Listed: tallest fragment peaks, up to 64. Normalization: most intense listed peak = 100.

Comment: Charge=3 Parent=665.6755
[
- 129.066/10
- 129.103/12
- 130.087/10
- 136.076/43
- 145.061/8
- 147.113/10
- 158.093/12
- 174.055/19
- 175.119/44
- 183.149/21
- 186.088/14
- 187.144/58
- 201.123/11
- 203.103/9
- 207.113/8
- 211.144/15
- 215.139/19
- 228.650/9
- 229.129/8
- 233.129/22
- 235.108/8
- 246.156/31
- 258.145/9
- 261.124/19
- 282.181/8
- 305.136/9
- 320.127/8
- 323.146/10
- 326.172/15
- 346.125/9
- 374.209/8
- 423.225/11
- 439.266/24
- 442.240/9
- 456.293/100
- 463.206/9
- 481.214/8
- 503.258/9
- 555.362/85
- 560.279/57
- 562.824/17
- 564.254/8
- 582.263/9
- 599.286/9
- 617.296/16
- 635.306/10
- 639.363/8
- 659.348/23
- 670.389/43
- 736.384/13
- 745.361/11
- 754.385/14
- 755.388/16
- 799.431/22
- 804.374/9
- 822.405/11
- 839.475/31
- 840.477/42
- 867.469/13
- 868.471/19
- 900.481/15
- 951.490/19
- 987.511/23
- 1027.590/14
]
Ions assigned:
y4 456.293
y5 555.362
a2 187.144
y1 175.119
y6 670.389
immonium Y 136.076
y2 246.156
y4-NH3 439.266
y9 987.511
y7 799.431
int(PY-CO) 233.129
int(PL-CO) 183.149
int(PY) 261.124
b2 215.139
b6-H2O 617.296
int(PL) 211.144
y8 900.481
y1-NH3 158.093
int(LS) 201.123
b6 635.306
y4++ 228.650
int(TED) 346.125
int(TT) 203.103
int(TM[Oxidation]A) 320.127
int(PLA) 282.181
int(PYL) 374.209
y2-NH3 229.129
Proposed sequence: TLTTM[Oxidation]APYLSTEDVPLAR
How sure: secure
Chemical formula: C87H143N21O30S
Precursor mass error: +0.8 ppm
Matched intensity: 57%
Cleavages seen: 10 of 17
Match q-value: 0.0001
From protein: Importin-4 (IPO4, Q8TEX9)
Species: Homo sapiens
Neutral mass: 1994.005 Da
Residues whose order the peaks leave open: T1-L2, T3-A6, P7-L9, P15-L16

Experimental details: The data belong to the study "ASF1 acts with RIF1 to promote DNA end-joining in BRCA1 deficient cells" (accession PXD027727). organism=Homo sapiens. Sample conditions: strain: HEK293T; material: cells; genotype: overexpression of SFB-tagged ASF1B; treatment: bait: SFB-ASF1B; extract: tandem affinity purification. Cleavage enzyme: trypsin. Spectra were acquired by HCD fragmentation; the instrument was Q Exactive HF.